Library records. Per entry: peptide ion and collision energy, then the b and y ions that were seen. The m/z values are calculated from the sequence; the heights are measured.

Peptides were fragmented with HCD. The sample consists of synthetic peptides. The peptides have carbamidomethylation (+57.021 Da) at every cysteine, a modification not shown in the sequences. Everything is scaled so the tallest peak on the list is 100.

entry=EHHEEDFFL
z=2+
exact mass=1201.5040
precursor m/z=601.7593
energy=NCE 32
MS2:
132.102 / 32 "y1"
267.109 / 19 "b2"
279.170 / 45 "y2"
389.144 / 29 "b6++"
404.168 / 25 "b3"
462.678 / 23 "b7++"
533.210 / 17 "b4"
536.212 / 6 "b8++"
662.253 / 12 "b5"
777.280 / 97 "b6"
924.348 / 100 "b7"
1071.417 / 12 "b8"
//

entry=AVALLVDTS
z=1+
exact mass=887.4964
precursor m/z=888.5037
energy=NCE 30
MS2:
171.113 / 11 "b2"
207.098 / 4 "y2"
242.150 / 76 "b3"
322.124 / 3 "y3"
355.234 / 100 "b4"
421.193 / 2 "y4"
468.318 / 58 "b5"
534.277 / 4 "y5"
567.386 / 8 "b6"
647.361 / 2 "y6"
682.413 / 2 "b7"
783.461 / 2 "b8"
//

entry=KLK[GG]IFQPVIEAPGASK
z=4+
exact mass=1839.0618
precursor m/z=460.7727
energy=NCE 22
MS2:
147.113 / 2 "y1"
230.132 / 100 "y5++"
234.145 / 4 "y2"
242.186 / 2 "b2"
242.666 / 1 "b3++"
265.650 / 8 "y6++"
291.517 / 1 "b6+++"
299.208 / 2 "b4++"
305.182 / 3 "y3"
323.868 / 1 "b7+++"
356.890 / 4 "b8+++"
362.203 / 20 "y4"
372.742 / 8 "b5++"
386.714 / 4 "y8++"
436.771 / 34 "b6++"
437.599 / 4 "b10+++"
459.256 / 95 "y5"
484.324 / 5 "b3"
484.774 / 36 "y10++"
530.293 / 25 "y6"
534.832 / 45 "b8++"
591.374 / 37 "b9++"
597.408 / 12 "b4"
655.895 / 51 "b10++"
659.336 / 32 "y7"
678.880 / 1 "y13++"
691.414 / 16 "b11++"
744.477 / 7 "b5"
772.420 / 29 "y8"
871.488 / 2 "y9"
872.535 / 17 "b6"
968.541 / 2 "y10"
1068.656 / 6 "b8"
//

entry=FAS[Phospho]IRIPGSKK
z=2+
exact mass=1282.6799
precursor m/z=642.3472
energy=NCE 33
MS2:
147.113 / 100 "y1"
219.113 / 13 "b2"
275.208 / 16 "y2"
449.795 / 17 "y8++"
516.314 / 25 "y5"
629.398 / 17 "y6"
785.499 / 11 "y7"
898.583 / 14 "y8"
//

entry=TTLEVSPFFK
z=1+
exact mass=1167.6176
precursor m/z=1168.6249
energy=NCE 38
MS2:
147.113 / 24 "y1"
203.103 / 28 "b2"
294.181 / 100 "y2"
316.187 / 17 "b3"
441.250 / 30 "y3"
445.229 / 35 "b4"
538.302 / 74 "y4"
625.334 / 22 "y5"
724.403 / 5 "y6"
//

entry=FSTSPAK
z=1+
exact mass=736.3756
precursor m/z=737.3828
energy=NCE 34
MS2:
147.113 / 14 "y1"
218.150 / 12 "y2"
235.108 / 7 "b2"
315.203 / 100 "y3"
336.155 / 1 "b3"
402.235 / 22 "y4"
423.187 / 4 "b4"
503.282 / 9 "y5"
520.240 / 2 "b5"
590.314 / 8 "y6"
//

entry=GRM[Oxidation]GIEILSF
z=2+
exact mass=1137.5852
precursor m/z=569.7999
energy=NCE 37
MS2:
166.086 / 90 "y1"
214.130 / 2 "b2"
253.118 / 78 "y2"
266.139 / 1 "b5++"
330.660 / 4 "b6++"
366.202 / 2 "y3"
387.202 / 6 "b7++"
418.187 / 2 "b4"
531.271 / 9 "b5"
660.313 / 100 "b6"
773.397 / 75 "b7"
886.482 / 26 "b8"
973.514 / 5 "b9"
//

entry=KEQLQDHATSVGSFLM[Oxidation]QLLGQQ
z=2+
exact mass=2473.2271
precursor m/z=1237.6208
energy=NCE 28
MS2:
275.135 / 1 "y2"
445.241 / 3 "y4"
558.325 / 2 "y5"
686.383 / 2 "y6"
742.373 / 3 "b6"
833.419 / 2 "y7"
879.432 / 2 "b7"
950.469 / 3 "b8"
958.962 / 4 "b17++"
1015.504 / 9 "b18++"
1051.517 / 2 "b9"
1072.046 / 17 "b19++"
1100.557 / 4 "b20++"
1109.052 / 3 "y20++"
1164.586 / 14 "b21++"
1237.625 / 100 "y11"
//

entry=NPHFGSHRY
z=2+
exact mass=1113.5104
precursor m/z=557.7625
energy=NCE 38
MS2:
182.081 / 12 "y1"
212.103 / 1 "b2"
338.182 / 4 "y2"
349.162 / 4 "b3"
383.685 / 3 "y6++"
452.215 / 36 "y7++"
467.226 / 3 "b8++"
475.241 / 5 "y3"
500.741 / 5 "y8++"
562.273 / 5 "y4"
619.295 / 60 "y5"
766.363 / 100 "y6"
903.422 / 17 "y7"
//

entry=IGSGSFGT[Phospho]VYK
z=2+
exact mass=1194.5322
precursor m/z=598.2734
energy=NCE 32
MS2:
147.113 / 60 "y1"
171.113 / 86 "b2"
258.145 / 22 "b3"
310.176 / 20 "y2"
409.245 / 21 "y3"
647.280 / 10 "y5"
794.348 / 20 "y6"
881.380 / 21 "y7"
938.402 / 31 "y8"
1025.434 / 31 "y9"
1082.455 / 100 "y10"
//

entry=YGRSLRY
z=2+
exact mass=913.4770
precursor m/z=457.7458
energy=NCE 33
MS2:
182.081 / 4 "y1"
221.092 / 1 "b2"
367.209 / 5 "b6++"
376.214 / 100 "y6++"
377.193 / 2 "b3"
451.266 / 1 "y3"
538.298 / 5 "y4"
577.309 / 3 "b5"
//